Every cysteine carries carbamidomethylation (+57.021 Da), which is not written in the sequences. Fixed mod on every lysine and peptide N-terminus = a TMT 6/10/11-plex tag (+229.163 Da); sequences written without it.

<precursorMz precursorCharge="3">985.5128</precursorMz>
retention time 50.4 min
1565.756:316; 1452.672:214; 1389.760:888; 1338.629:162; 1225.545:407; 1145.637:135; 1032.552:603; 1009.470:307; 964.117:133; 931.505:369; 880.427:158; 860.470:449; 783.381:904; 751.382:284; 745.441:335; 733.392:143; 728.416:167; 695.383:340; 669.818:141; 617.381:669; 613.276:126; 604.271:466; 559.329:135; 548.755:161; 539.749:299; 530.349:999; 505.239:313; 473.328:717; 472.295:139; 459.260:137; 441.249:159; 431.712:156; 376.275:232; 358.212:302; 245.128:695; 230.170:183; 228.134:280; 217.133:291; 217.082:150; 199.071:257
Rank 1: ELSSSM(ox)ESEINLPFITADQSGPK (99%)
PTMs: oxidation on M6
Elemental formula: C122[13C]8H210N28[15N]2O45S
Monoisotopic mass: 2953.4996 Da
Backbone bonds with an ion: 18 of 22
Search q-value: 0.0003
Protein: Chaperone protein DnaK (dnaK, A0A6P1ZEN0)
Position in protein: 266-288
Species: Oceanidesulfovibrio marinus
Measured neutral mass: 2953.517 Da
Order taken from the database: E1-L2, S8-E9, P13-F14
Identified fragments:
530.349: y3
1389.760: y11
473.328: y2
245.128: int. PF
617.381: y4
1032.552: y8
860.470: y6
1225.545: b9
931.505: y7
695.383: y11++
745.441: y5
1565.756: b12
1009.470: b7
358.212: int. LPF
217.133: int. PF-CO
228.134: int. IN
199.071: int. ES-H2O
376.275: y1
1452.672: b11
230.170: whole tag
728.416: y5-NH3
1338.629: b10
880.427: b6
217.082: int. ES
733.392: b5
472.295: b2
459.260: int. PFIT
1145.637: y9
559.329: b3

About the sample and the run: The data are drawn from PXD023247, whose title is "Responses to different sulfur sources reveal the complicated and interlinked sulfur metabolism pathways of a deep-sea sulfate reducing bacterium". The sample comes from Oceanidesulfovibrio marinus. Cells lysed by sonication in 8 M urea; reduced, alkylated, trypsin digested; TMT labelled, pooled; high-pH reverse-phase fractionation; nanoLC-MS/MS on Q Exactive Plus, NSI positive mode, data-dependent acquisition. Sample conditions: run type: fraction series; strain: CS1; material: cells. Protease: trypsin. Note that the data were acquired on Q Exactive Plus with HCD fragmentation.